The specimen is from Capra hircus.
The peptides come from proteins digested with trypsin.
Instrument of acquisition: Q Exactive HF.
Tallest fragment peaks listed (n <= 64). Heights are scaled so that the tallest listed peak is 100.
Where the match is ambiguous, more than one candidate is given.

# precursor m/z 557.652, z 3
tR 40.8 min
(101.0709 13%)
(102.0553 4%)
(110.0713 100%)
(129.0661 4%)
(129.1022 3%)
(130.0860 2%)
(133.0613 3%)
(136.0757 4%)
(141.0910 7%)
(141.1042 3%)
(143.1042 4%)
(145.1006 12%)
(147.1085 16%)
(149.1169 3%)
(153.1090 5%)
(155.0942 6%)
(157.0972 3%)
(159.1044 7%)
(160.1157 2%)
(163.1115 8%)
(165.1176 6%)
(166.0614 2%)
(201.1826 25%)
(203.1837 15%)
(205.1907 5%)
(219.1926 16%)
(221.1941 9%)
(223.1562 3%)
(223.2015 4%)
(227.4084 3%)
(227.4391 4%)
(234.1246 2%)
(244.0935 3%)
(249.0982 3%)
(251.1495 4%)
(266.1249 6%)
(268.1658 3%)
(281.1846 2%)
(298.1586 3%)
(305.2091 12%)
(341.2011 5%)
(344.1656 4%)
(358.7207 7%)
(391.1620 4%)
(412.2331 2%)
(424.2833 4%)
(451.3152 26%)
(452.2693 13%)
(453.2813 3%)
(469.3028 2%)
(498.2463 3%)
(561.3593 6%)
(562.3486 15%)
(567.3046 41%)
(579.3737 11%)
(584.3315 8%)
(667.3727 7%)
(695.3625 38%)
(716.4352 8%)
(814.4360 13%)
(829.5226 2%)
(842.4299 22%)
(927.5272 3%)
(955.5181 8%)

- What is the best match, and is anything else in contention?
  #1 [iTRAQ8plex]-FDQFLHQK[iTRAQ8plex], very strong, 99%

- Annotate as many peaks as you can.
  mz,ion
101.0709,immonium Q
110.0713,immonium H
223.1562,int(LH-CO)
244.0935,int(DQ)
251.1495,int(LH)
266.1249,int(HQ)
305.2091,tag ion
358.7207,y3++
391.1620,int(DQF)
424.2833,a1
451.3152,y1
561.3593,y2-H2O
562.3486,y2-NH3
567.3046,b2
579.3737,y2
667.3727,a3
695.3625,b3
716.4352,y3
814.4360,a4
829.5226,y4
842.4299,b4
955.5181,b5

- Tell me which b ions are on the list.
  b2, b3, b4 and b5.

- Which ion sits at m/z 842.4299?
  Ion b4 is the peak at m/z 842.4299: the first 4 residues (FDQF), charge 1+.

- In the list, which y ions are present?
  y1, y2, y3 and y4.

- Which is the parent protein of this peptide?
  Receptor expression-enhancing protein (REEP5, A0A452FH01), residues 9 to 16.